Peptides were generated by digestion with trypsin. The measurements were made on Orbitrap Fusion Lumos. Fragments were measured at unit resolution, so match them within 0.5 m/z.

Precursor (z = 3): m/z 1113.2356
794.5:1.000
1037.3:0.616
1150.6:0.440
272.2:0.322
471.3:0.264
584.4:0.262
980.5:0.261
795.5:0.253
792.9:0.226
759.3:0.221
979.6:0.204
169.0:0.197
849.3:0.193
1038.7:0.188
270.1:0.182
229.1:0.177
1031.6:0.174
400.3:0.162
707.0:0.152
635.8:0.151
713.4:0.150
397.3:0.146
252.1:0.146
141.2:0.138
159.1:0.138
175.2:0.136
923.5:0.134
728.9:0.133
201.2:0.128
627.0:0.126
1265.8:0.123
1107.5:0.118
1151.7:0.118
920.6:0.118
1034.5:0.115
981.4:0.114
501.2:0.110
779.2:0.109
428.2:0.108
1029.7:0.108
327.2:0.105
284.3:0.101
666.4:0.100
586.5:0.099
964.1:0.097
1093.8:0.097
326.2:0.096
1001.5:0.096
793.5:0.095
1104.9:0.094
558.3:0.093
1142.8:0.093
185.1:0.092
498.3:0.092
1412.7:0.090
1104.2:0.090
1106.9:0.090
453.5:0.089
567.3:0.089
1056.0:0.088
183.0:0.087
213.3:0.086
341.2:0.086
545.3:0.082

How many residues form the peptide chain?
It contains 31 residues.

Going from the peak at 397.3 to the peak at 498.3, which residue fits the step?
The interval measures 101.0 and matches threonine (T), residue mass 101.0.

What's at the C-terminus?
It is arginine (R).

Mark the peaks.
175.2: y1 +R
272.2: y2 +P
400.3: y3 +K
471.3: y4 +A
584.4: y5 +I
794.5: y7 +PI
979.6: y9 +GQ
1150.6: y11 +GN
1265.8: y12 +D
1412.7: y13 +F
707.0: y13^2
920.6: y17^2
1038.7: y19^2 +HV
1142.8: y21^2 +AH
229.1: b2 +ID
326.2: b3 +P
397.3: b4 +A
498.3: b5 +T
1029.7: y19-H2O^2
666.4: b7-H2O
1037.3: b19^2 or y29^3
795.5: y7 13C
1151.7: y11 13C

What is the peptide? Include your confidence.
IDPATGEQEIAHHVGEQIFDGNGQPIIAKPR
Certainty: 99%